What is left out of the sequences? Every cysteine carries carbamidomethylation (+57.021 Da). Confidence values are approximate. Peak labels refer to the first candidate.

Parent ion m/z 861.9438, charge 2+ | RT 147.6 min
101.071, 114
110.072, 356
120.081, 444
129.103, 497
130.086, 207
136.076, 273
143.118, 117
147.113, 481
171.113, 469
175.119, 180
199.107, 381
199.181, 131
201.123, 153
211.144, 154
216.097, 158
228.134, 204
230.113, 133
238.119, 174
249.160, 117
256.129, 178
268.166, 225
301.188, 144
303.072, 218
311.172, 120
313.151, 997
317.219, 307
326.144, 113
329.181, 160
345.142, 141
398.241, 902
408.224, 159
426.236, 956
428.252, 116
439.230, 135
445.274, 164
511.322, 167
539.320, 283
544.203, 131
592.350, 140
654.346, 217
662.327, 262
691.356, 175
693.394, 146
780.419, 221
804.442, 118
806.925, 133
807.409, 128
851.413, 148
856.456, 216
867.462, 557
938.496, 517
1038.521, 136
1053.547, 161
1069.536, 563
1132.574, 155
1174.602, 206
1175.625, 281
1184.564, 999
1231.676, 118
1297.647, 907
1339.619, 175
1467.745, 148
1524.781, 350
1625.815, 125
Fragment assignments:
m/z 101.071: immonium Q
m/z 120.081: immonium F
m/z 129.103: y1-18
m/z 130.086: y1-17
m/z 147.113: y1
m/z 171.113: a2
m/z 199.107: b2
m/z 216.097: internal TGG
m/z 228.134: a3
m/z 238.119: b3-18
m/z 256.129: b3
m/z 313.151: b4
m/z 317.219: y3
m/z 329.181: internal TGGI
m/z 398.241: a5
m/z 408.224: b5-18
m/z 426.236: b5
m/z 428.252: y4-17
m/z 445.274: y4
m/z 511.322: a6
m/z 539.320: b6
m/z 592.350: y5
m/z 654.346: b7
m/z 693.394: y6
m/z 780.419: y7
m/z 867.462: y8
m/z 938.496: y9
m/z 1069.536: y10
m/z 1184.564: y11
m/z 1297.647: y12
m/z 1467.745: y14
m/z 1524.781: y15
m/z 1625.815: y16
Best hit: PTGGIIDMASSTFQGIK (secure)
Calculated monoisotopic mass: 1721.8658 Da | Error: +4.2 ppm | Matched intensity: 70% | Bond coverage: 15 of 16 | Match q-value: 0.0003 | Source protein: Intermembrane lipid transfer protein VPS13A (VPS13A, Q96RL7) | Residues: 3009-3025 | Organism: Homo sapiens | Precursor neutral mass: 1721.873 Da | Residues the ladder does not order: G15-I16

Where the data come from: Source organism: Homo sapiens. Sample conditions: material: brain tissue; clinical group: idiopathic Parkinson's disease. Enzyme used for proteolysis: trypsin. Instrument: Q Exactive HF, HCD.